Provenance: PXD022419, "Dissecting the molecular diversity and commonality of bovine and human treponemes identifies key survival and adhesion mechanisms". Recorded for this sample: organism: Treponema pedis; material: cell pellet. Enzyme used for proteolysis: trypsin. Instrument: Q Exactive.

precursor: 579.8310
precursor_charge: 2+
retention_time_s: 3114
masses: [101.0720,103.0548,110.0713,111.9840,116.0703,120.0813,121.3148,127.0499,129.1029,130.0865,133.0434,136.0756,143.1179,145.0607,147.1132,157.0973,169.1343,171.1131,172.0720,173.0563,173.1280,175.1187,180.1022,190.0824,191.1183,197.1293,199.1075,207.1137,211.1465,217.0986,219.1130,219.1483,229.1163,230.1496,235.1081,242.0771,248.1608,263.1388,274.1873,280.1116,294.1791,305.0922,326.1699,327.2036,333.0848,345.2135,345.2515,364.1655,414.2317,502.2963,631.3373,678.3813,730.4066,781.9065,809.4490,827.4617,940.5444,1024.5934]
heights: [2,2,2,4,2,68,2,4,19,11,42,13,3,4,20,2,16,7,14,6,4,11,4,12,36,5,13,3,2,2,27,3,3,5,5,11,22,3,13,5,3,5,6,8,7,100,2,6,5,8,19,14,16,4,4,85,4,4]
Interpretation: AFLPVEVEVR
Probability: 0.99
Not ruled out: none found
Modified residues: none; Chemical formula: C54H87N13O15; Calculated monoisotopic mass: 1157.6445 Da; Precursor mass error: +2.6 ppm; Share of listed intensity explained: 44%; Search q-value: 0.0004; Source protein: NHL repeat-containing protein (TPE_1926, S5ZVR2); Location: 664-673; Observed mass: 1157.647 Da
Annotated peaks: 175.12: y1; 274.19: y2; 502.30: y4; 631.34: y5; 730.41: y6; 827.46: y7; 414.23: y7^2; 940.54: y8; 219.11: b2; 809.45: y7-H2O; 191.12: a2; 169.13: internal-PV-CO; 197.13: internal-PV; 229.12: internal-VE; 326.17: internal-PVE; 120.08: immonium F